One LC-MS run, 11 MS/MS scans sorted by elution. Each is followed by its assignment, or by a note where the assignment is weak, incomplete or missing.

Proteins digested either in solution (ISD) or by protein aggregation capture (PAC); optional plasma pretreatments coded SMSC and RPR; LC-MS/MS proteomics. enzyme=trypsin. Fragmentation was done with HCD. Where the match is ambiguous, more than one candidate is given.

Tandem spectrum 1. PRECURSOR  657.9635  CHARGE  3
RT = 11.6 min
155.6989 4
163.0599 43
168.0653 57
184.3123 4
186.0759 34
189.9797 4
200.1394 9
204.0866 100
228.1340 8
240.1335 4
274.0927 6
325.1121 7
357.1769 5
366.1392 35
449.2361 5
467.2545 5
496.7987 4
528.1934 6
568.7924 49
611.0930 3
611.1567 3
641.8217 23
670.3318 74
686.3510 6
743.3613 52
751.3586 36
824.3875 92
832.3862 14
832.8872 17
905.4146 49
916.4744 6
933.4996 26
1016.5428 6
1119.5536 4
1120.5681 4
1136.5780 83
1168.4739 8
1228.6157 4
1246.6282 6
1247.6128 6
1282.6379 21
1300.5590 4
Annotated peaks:
168.0653 → ox HexNAc-2H2O
186.0759 → ox HexNAc-H2O
200.1394 → a2
204.0866 → ox HexNAc
228.1340 → b2
357.1769 → b3
366.1392 → ox HexHexNAc
449.2361 → y4
467.2545 → b4-H2O
528.1934 → ox Hex2HexNAc
568.7924 → Y1++
641.8217 → Y1+Fuc++
670.3318 → Y2++
686.3510 → b6
743.3613 → Y2+Fuc++
751.3586 → Y3++
832.3862 → Y4++
832.8872 → Y4++ M+1
933.4996 → Y0
1136.5780 → Y1
1282.6379 → Y1+Fuc
Peptide matches:
1. NLEKN[Glycan:HexNAc2Hex3Fuc1]STK: fairly confident

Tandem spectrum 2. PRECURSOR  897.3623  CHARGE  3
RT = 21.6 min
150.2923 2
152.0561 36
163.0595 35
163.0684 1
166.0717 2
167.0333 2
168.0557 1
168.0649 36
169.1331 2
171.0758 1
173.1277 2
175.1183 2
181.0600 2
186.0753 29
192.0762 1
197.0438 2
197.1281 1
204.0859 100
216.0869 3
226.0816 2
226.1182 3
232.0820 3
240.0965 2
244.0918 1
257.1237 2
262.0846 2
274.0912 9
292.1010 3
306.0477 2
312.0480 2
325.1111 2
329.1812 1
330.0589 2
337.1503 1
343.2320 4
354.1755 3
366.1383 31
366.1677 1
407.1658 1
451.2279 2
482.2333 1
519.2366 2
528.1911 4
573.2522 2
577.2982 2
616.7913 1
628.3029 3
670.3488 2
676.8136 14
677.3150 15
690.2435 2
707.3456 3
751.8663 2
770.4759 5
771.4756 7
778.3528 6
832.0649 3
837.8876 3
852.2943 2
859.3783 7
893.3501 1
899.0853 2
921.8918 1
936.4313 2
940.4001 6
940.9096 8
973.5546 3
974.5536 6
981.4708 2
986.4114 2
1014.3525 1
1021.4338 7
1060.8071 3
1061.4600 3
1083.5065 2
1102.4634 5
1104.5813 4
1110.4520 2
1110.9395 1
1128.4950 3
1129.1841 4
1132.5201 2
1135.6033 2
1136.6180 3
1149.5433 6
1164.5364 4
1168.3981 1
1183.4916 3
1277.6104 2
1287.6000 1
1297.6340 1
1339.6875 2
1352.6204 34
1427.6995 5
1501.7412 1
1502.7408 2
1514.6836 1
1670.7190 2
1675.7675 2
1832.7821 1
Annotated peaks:
168.0649 → ox HexNAc-2H2O
186.0753 → ox HexNAc-H2O
204.0859 → ox HexNAc
226.0816 → internal NE-H2O
244.0918 → internal NE
366.1383 → ox HexHexNAc
519.2366 → Y2+++
528.1911 → ox Hex2HexNAc
573.2522 → b5
577.2982 → y5
676.8136 → Y1++
677.3150 → Y1++ M+1
778.3528 → Y2++
859.3783 → Y3++
936.4313 → y8
940.4001 → Y4++
940.9096 → Y4++ M+1
986.4114 → b9-NH3
1021.4338 → Y5++
1149.5433 → Y0
1352.6204 → Y1
Peptide matches:
1. VNETEMDIAK plus an N-glycan near 1541 Da; its composition is open: fairly confident

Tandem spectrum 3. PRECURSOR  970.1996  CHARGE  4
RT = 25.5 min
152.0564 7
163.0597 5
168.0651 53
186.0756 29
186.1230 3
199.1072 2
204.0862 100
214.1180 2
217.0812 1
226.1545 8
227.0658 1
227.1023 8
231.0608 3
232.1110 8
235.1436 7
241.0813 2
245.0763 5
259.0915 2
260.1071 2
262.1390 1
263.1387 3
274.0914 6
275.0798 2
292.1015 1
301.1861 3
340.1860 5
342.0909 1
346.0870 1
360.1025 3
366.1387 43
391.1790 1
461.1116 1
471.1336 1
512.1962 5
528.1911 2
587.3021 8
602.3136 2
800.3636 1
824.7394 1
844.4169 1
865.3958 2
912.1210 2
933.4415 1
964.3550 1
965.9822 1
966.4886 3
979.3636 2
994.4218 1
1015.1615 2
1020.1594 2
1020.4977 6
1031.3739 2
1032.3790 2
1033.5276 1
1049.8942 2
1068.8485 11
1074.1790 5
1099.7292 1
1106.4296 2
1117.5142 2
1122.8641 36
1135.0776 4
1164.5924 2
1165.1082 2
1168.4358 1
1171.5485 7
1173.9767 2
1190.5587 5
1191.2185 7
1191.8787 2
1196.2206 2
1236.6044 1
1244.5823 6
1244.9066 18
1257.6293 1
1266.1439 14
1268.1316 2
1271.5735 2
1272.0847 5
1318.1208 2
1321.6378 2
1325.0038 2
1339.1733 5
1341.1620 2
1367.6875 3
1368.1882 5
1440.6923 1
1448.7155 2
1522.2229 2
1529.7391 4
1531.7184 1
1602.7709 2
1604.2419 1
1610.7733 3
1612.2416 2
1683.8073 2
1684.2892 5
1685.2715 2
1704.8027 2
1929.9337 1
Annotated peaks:
168.0651 → ox HexNAc-2H2O
186.0756 → ox HexNAc-H2O
199.1072 → internal PE-CO
204.0862 → ox HexNAc
217.0812 → internal ED-CO
226.1545 → internal PK
227.0658 → internal ED-H2O
227.1023 → internal PE
235.1436 → a2
245.0763 → internal ED
262.1390 → y2
263.1387 → b2
340.1860 → internal PEL
366.1387 → ox HexHexNAc
391.1790 → y3
512.1962 → ox HexHexNAcFuc
528.1911 → ox Hex2HexNAc
587.3021 → y5
602.3136 → b5
912.1210 → Y2+++
1020.1594 → Y4+++
1020.4977 → Y4+++ M+1
1033.5276 → y19++
1074.1790 → Y5+++
1164.5924 → Y0++
1266.1439 → Y1++
1339.1733 → Y1+Fuc++
1367.6875 → Y2++
1368.1882 → Y2++ M+1
1440.6923 → Y2+Fuc++
1448.7155 → Y3++
1529.7391 → Y4++
1610.7733 → Y5++
Peptide matches:
1. VYPELPKPSISSNNSKPVEDK with an N-glycan of about 1550 Da, composition not settled: fairly confident

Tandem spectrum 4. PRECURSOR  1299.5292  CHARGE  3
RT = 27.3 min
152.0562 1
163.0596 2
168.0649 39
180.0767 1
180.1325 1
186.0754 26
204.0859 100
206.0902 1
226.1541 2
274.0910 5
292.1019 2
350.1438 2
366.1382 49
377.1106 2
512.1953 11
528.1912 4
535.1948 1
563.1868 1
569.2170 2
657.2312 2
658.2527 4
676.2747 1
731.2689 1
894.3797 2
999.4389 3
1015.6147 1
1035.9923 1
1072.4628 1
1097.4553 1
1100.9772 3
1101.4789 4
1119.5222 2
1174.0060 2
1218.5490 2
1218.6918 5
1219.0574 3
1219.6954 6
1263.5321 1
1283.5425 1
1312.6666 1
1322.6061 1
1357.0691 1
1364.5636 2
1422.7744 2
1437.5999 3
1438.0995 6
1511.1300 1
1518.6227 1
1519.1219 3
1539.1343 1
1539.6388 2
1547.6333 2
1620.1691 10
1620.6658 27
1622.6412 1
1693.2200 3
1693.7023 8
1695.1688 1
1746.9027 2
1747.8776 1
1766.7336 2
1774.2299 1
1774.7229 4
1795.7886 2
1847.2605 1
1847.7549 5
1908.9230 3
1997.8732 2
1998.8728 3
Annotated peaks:
168.0649 → ox HexNAc-2H2O
186.0754 → ox HexNAc-H2O
204.0859 → ox HexNAc
226.1541 → internal PK
274.0910 → ox NeuAc-H2O
292.1019 → ox NeuAc
366.1382 → ox HexHexNAc
377.1106 → b3
512.1953 → ox HexHexNAcFuc
528.1912 → ox Hex2HexNAc
535.1948 → a4
563.1868 → b4
657.2312 → ox HexHexNAcNeuAc
658.2527 → b5-H2O
676.2747 → b5
894.3797 → y8
999.4389 → Y1++
1072.4628 → Y1+Fuc++
1100.9772 → Y2++
1101.4789 → Y2++ M+1
1119.5222 → y10
1174.0060 → Y2+Fuc++
1997.8732 → Y1
1998.8728 → Y1 M+1
Peptide matches:
1. TC[Carbamidomethyl]DWLPKPN[Glycan:HexNAc5Hex4Fuc1NeuAc1]MSASC[Carbamidomethyl]K at M+1: fairly confident

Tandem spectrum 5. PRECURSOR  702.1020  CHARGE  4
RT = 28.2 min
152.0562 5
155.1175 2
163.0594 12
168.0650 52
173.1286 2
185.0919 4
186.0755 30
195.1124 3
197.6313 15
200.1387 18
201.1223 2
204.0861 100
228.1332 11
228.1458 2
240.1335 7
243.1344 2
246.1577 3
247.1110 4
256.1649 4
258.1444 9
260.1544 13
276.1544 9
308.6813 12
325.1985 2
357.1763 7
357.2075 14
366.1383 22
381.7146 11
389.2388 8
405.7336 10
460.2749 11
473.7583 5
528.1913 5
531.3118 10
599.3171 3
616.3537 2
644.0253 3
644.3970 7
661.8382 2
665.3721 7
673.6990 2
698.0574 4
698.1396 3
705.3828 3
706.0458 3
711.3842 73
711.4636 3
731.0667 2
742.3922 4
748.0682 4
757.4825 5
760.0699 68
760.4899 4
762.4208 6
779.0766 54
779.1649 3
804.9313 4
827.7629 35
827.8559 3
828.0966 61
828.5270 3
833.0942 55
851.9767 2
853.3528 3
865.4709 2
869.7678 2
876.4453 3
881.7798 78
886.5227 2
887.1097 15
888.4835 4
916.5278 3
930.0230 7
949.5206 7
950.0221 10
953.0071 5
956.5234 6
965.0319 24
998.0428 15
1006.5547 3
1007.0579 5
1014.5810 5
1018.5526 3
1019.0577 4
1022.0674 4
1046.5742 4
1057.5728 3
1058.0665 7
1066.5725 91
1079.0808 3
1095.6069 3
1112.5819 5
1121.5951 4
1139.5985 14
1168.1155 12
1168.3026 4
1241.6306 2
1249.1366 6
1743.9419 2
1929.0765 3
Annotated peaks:
168.0650 → ox HexNAc-2H2O
186.0755 → ox HexNAc-H2O
200.1387 → a2
204.0861 → ox HexNAc
228.1332 → b2
243.1344 → internal LE
256.1649 → internal LAA
258.1444 → y2-H2O
276.1544 → y2
357.1763 → b3
366.1383 → ox HexHexNAc
389.2388 → y3
460.2749 → y4
528.1913 → ox Hex2HexNAc
531.3118 → y5
599.3171 → b5
644.3970 → y6
711.3842 → Y1+++
757.4825 → y7
760.0699 → Y1+Fuc+++
779.0766 → Y2+++
827.7629 → Y2+Fuc+++
828.0966 → Y2+Fuc+++ M+1
833.0942 → Y3+++
886.5227 → y8
887.1097 → Y4+++
965.0319 → Y0++
1014.5810 → y9
1066.5725 → Y1++
1139.5985 → Y1+Fuc++
1168.1155 → Y2++
1249.1366 → Y3++
1929.0765 → Y0
Peptide matches:
1. NLEKN[Glycan:HexNAc2Hex2Fuc1]STKQEILAALEK: fairly confident

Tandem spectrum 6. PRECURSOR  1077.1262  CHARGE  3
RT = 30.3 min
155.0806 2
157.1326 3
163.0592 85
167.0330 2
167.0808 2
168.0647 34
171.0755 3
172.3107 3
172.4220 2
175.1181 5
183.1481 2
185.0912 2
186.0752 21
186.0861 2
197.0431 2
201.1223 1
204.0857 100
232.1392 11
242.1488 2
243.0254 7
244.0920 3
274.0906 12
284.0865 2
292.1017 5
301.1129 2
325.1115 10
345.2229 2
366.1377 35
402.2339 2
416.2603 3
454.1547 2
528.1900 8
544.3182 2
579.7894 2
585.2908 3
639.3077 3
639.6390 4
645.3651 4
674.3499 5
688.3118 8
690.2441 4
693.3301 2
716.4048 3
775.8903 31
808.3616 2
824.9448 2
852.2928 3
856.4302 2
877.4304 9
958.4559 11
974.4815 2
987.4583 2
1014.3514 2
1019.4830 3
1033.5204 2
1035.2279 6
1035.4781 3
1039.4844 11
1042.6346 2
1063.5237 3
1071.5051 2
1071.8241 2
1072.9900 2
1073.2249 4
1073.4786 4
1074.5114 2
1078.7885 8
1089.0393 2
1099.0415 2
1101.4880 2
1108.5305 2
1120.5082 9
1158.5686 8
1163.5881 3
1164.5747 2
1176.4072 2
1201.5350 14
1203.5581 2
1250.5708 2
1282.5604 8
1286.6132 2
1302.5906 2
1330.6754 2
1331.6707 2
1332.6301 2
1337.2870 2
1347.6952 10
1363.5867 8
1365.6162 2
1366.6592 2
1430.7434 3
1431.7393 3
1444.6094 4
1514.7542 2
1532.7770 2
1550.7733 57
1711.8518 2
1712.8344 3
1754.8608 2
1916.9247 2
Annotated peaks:
157.1326 → a2
168.0647 → ox HexNAc-2H2O
175.1181 → y1
186.0752 → ox HexNAc-H2O
186.0861 → internal NA
204.0857 → ox HexNAc
232.1392 → y2
242.1488 → b3
244.0920 → internal EN
274.0906 → ox NeuAc-H2O
292.1017 → ox NeuAc
345.2229 → y3
366.1377 → ox HexHexNAc
416.2603 → y4
528.1900 → ox Hex2HexNAc
544.3182 → y5
585.2908 → Y2+++
639.3077 → Y3+++
639.6390 → Y3+++ M+1
645.3651 → y6
674.3499 → Y0++
693.3301 → Y4+++
716.4048 → y7
775.8903 → Y1++
877.4304 → Y2++
958.4559 → Y3++
1039.4844 → Y4++
1120.5082 → Y5++
1347.6952 → Y0
1550.7733 → Y1
Peptide matches:
1. ALGFENATQALGR plus an N-glycan near 1882 Da; its composition is open: fairly confident

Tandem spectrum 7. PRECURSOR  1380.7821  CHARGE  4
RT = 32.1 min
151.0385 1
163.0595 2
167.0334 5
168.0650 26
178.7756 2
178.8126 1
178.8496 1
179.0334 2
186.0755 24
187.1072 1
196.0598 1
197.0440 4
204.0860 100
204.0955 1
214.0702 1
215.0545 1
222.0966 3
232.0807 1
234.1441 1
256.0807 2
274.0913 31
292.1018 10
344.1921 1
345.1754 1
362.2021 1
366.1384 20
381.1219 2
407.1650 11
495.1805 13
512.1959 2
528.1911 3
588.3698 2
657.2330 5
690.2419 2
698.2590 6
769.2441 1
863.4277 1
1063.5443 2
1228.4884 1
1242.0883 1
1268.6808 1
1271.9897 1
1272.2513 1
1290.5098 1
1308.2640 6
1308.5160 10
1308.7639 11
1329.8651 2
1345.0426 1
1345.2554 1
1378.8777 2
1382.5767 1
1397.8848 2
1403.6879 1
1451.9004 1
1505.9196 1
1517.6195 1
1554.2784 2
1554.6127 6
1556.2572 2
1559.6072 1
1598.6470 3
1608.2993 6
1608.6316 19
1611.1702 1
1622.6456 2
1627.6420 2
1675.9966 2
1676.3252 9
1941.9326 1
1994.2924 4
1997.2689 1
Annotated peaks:
168.0650 → ox HexNAc-2H2O
186.0755 → ox HexNAc-H2O
204.0860 → ox HexNAc
234.1441 → y2
274.0913 → ox NeuAc-H2O
292.1018 → ox NeuAc
344.1921 → y3-H2O
345.1754 → y3-NH3
362.2021 → y3
366.1384 → ox HexHexNAc
381.1219 → b3
512.1959 → ox HexHexNAcFuc
528.1911 → ox Hex2HexNAc
588.3698 → y5
657.2330 → ox HexHexNAcNeuAc
769.2441 → b6
863.4277 → y7
1063.5443 → y9
1308.5160 → y21-NH3++
1329.8651 → Y1+++
1403.6879 → y12
1559.6072 → Y5+++
1994.2924 → Y1++
Peptide matches:
1. YGC[Carbamidomethyl]C[Carbamidomethyl]PMPN[Glycan:HexNAc4Hex3Fuc1NeuAc1]ATC[Carbamidomethyl]C[Carbamidomethyl]SDHLHC[Carbamidomethyl]C[Carbamidomethyl]PQDTVC[Carbamidomethyl]DLIQSK: fairly confident

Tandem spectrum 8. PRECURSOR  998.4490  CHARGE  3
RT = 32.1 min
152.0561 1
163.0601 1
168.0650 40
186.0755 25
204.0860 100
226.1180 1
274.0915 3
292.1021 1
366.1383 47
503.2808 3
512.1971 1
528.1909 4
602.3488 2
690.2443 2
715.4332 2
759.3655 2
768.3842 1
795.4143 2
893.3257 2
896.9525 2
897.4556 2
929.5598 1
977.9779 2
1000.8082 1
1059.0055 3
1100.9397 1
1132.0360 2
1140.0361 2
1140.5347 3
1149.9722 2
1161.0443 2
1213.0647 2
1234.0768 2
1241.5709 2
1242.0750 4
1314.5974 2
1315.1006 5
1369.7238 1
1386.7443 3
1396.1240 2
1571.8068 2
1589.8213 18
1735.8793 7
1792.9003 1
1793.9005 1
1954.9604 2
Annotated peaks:
168.0650 → ox HexNAc-2H2O
186.0755 → ox HexNAc-H2O
204.0860 → ox HexNAc
366.1383 → ox HexHexNAc
503.2808 → y4
512.1971 → ox HexHexNAcFuc
528.1909 → ox Hex2HexNAc
602.3488 → y5
715.4332 → y6
768.3842 → b7-NH3
795.4143 → Y1++
896.9525 → Y2++
897.4556 → Y2++ M+1
929.5598 → y8
977.9779 → Y3++
1059.0055 → Y4++
1140.0361 → Y5++
1140.5347 → Y5++ M+1
1386.7443 → Y0
1589.8213 → Y1
1735.8793 → Y1+Fuc
1792.9003 → Y2
1793.9005 → Y2 M+1
1954.9604 → Y3
Peptide matches:
1. EVNDTLLVNELK plus an N-glycan near 1607 Da; its composition is open: fairly confident

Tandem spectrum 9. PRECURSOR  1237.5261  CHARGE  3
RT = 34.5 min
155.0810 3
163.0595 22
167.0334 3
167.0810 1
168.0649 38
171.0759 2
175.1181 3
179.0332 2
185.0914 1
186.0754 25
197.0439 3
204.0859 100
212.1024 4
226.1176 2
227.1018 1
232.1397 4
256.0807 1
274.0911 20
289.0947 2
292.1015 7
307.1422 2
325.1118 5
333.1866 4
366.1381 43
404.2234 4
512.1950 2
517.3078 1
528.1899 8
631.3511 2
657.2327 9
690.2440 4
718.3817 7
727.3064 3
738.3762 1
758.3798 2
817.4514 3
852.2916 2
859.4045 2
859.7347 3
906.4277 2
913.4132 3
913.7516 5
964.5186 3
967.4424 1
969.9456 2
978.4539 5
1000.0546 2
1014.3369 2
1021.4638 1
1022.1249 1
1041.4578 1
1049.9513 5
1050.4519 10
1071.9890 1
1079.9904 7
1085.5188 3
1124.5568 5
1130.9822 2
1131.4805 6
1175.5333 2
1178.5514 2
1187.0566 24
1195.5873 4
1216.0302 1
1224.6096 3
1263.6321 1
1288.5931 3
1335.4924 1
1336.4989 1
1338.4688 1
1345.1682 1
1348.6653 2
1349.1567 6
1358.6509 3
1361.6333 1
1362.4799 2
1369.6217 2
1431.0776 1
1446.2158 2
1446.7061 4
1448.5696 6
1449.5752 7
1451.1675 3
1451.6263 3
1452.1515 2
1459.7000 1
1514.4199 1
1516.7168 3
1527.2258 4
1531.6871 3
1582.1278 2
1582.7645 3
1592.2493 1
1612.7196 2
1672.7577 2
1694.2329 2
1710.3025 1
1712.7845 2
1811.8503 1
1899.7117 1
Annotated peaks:
168.0649 → ox HexNAc-2H2O
175.1181 → y1
186.0754 → ox HexNAc-H2O
204.0859 → ox HexNAc
212.1024 → internal PN
232.1397 → y2
333.1866 → y3
366.1381 → ox HexHexNAc
404.2234 → y4
517.3078 → y5
528.1899 → ox Hex2HexNAc
631.3511 → y6
718.3817 → y7
817.4514 → y8
859.4045 → Y2+++
859.7347 → Y2+++ M+1
913.4132 → Y3+++
913.7516 → Y3+++ M+1
964.5186 → y9
967.4424 → Y4+++
969.9456 → y18-NH3++
978.4539 → y18++
1085.5188 → Y0++
1124.5568 → y10
1178.5514 → y11-NH3
1187.0566 → Y1++
1195.5873 → y11
1288.5931 → Y2++
1358.6509 → y12
1369.6217 → Y3++
1459.7000 → y13
1516.7168 → y14
1531.6871 → Y5++
Peptide matches:
1. ITPNNNGTYAC[Carbamidomethyl]FVSNLATGR plus an N-glycan near 1541 Da; its composition is open: fairly confident

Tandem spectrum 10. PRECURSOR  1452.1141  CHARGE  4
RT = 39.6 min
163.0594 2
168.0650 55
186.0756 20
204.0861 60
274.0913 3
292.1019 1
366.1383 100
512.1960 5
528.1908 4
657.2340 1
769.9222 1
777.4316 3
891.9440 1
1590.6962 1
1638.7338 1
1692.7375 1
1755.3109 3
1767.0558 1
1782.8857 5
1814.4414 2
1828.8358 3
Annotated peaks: nothing assigned
Peptide matches: no reliable match

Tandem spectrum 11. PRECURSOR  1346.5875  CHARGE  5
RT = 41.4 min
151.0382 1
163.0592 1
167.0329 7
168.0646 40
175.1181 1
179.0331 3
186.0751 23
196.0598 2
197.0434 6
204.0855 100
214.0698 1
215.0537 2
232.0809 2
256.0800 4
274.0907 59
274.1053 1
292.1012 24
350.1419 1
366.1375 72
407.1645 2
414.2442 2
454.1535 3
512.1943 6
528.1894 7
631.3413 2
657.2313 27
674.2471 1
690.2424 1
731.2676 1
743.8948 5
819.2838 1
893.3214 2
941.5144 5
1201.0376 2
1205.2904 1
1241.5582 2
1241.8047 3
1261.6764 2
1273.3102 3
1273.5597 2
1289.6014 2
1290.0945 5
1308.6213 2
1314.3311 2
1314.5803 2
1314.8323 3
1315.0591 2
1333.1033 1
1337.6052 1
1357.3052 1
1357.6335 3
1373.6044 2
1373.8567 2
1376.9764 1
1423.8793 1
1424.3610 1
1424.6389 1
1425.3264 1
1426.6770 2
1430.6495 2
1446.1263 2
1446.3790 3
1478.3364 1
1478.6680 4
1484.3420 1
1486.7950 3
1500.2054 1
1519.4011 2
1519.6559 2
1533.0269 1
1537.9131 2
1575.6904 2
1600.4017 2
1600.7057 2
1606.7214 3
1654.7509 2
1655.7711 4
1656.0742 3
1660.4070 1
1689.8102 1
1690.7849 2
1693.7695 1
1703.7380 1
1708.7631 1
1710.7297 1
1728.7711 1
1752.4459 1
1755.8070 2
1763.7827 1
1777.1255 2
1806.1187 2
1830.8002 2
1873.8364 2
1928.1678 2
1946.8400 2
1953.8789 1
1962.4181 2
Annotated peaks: nothing assigned
Peptide matches: unidentified